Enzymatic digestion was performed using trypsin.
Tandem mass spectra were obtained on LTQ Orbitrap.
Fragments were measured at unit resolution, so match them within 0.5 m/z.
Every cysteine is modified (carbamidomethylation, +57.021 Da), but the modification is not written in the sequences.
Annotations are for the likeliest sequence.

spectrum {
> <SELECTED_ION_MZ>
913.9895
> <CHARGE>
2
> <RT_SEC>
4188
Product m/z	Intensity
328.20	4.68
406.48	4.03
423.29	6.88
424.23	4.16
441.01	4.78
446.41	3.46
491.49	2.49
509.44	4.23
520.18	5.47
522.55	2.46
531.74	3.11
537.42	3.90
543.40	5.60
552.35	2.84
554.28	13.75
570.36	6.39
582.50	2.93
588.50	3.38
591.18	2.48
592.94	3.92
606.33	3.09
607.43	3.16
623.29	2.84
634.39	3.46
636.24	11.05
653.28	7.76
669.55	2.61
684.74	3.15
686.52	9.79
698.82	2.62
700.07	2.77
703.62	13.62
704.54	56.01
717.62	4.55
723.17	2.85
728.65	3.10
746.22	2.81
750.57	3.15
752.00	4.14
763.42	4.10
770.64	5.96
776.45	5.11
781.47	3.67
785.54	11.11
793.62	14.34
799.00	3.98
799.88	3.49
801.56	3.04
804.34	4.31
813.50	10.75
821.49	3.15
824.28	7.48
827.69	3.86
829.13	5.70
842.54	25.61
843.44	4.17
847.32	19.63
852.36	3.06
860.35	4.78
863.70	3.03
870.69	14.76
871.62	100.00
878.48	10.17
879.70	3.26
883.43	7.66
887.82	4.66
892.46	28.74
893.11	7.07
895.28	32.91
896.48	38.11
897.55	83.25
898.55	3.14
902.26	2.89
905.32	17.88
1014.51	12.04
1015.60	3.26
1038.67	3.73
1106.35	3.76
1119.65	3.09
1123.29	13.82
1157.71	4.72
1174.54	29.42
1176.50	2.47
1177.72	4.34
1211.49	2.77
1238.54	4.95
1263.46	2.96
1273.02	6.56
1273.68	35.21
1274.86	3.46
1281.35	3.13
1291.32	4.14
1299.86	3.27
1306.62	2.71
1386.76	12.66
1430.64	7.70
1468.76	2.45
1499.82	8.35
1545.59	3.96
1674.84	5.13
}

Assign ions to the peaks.
607.43 → y5+
704.54 → y6+
1014.51 → y9+
1174.54 → y10+
1273.68 → y11+
1386.76 → y12+
1499.82 → y13+
328.20 → b3+
554.28 → b5+
653.28 → b6+
813.50 → b7+
1674.84 → b15+
423.29 → b4-H2O+
537.42 → b5-NH3+
636.24 → b6-NH3+
785.54 → a7+
1015.60 → y9+ M+1
1274.86 → y11+ M+1

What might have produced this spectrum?
NNVLIVCVPNPPLDEK(+6)
Match probability: 99%

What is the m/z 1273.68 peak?
m/z 1273.68, ion y11+, the last 11 residues (VCVPNPPLDEK), charge 1+.

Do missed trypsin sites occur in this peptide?
The peptide contains none.

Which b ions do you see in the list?
b3, b5, b6, b7 and b15.